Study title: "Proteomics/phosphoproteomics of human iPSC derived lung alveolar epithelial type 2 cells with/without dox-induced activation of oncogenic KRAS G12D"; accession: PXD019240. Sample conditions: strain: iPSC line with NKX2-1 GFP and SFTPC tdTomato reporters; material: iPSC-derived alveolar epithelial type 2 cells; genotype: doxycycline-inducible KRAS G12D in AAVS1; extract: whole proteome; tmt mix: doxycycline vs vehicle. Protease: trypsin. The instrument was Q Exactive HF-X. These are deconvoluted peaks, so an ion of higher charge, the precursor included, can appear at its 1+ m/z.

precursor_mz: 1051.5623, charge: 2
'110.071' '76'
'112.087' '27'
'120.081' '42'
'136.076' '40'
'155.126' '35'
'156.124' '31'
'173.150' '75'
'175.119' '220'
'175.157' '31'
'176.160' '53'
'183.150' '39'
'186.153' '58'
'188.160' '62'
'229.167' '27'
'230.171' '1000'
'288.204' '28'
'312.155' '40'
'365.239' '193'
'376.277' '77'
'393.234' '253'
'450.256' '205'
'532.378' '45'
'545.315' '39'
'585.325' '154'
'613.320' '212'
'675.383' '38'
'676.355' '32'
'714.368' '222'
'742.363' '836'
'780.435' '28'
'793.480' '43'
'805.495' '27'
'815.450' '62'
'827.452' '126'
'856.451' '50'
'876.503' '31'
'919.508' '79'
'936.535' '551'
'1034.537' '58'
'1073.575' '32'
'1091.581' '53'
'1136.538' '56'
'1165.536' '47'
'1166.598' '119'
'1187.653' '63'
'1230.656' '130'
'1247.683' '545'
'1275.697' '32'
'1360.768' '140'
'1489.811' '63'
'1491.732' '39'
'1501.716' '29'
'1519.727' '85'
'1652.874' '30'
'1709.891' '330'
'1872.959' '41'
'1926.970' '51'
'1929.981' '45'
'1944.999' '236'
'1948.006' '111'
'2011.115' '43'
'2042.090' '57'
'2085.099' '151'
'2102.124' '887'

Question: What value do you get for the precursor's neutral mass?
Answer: Using (m/z − 1.00728) × 2, the mass is 2101.110 Da.

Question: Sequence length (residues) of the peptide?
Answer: Number of residues: 13.

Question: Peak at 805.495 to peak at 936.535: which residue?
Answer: Gap of 131.040 observed, consistent with residue mass 131.040 for methionine (M).

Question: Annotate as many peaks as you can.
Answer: y1 +R 175.119, y2 +K(+229.16) 532.378, y4 +LC(+57.02) 805.495, y5 +M 936.535, y8 +PVD 1247.683, y9 +I 1360.768, y10 +E 1489.811, y11 +Y 1652.874, y12 +G 1709.891, b1 +(+229.16)-Y 393.234, b2 +G 450.256, b3 +Y 613.320, b4 +E 742.363, b8 1166.598, y3-NH3 675.383, y5-NH3 919.508, y6-NH3 1034.537, y8-NH3 1230.656, a1 365.239, a3 585.325, a4 714.368, p 2102.124, internal PVD 312.155, immonium R-NH3 112.087, immonium Y 136.076, whole tag 230.171

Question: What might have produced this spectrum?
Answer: (+229.16)-YGYEIPVDMLC(+57.02)K(+229.16)R (confidence 99%)

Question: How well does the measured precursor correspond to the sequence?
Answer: The calculated m/z is 1051.5626, so the error is -0.3 ppm.